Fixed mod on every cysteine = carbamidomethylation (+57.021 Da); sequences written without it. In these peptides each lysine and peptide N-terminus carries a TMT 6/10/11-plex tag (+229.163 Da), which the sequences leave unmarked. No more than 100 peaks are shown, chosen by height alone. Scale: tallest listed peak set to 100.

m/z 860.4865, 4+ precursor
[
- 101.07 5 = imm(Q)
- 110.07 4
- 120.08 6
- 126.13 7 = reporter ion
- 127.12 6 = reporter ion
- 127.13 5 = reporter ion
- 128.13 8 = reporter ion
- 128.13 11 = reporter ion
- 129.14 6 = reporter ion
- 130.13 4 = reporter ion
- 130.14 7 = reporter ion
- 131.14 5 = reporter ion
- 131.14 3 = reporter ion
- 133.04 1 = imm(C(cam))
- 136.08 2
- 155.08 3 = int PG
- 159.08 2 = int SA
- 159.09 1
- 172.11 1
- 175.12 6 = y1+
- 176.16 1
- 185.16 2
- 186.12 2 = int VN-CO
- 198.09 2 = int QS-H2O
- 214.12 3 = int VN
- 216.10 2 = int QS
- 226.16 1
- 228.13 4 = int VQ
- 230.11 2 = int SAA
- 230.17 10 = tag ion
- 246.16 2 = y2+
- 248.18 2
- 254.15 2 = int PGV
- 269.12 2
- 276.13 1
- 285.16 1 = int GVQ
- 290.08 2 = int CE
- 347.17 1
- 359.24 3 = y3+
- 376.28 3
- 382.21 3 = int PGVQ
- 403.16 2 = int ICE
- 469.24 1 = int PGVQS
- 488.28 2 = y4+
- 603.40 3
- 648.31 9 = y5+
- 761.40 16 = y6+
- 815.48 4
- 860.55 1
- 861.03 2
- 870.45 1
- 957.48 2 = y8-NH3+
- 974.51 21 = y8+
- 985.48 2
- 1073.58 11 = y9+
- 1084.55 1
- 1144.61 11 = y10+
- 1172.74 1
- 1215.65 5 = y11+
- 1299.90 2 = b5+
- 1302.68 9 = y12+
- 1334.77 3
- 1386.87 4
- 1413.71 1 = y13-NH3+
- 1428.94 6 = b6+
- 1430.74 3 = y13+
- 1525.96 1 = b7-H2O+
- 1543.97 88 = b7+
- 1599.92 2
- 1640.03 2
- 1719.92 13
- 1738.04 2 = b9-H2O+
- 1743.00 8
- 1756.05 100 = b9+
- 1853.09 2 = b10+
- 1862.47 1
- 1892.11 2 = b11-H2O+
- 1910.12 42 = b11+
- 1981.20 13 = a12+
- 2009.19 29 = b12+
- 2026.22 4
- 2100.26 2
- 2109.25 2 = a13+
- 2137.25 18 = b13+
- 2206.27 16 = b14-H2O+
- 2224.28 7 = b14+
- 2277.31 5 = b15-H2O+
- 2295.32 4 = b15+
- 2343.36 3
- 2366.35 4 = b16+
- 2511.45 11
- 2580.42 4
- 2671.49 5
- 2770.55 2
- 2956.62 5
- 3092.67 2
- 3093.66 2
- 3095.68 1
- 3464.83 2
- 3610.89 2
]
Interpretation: LKEKLEDPDPGVQSAAVNVICELAR (0.99)
Elemental formula: C142[13C]12H259N36[15N]3O46S; Mass error: +0.2 ppm; Matched intensity: 82%; Source protein: AP-3 complex subunit delta-1 (AP3D1, O14617); Species: Homo sapiens

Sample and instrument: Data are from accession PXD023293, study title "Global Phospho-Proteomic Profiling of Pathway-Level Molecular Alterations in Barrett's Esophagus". The analysed material came from Homo sapiens. Sample conditions: material: esophageal biopsy; multiplexed: Barrett's esophagus, paired adjacent normal and non-Barrett's control biopsies. Digest: trypsin. Tandem mass spectra were obtained on Q Exactive HF-X. Fragment peaks have been charge-reduced to 1+ wherever their charge could be determined.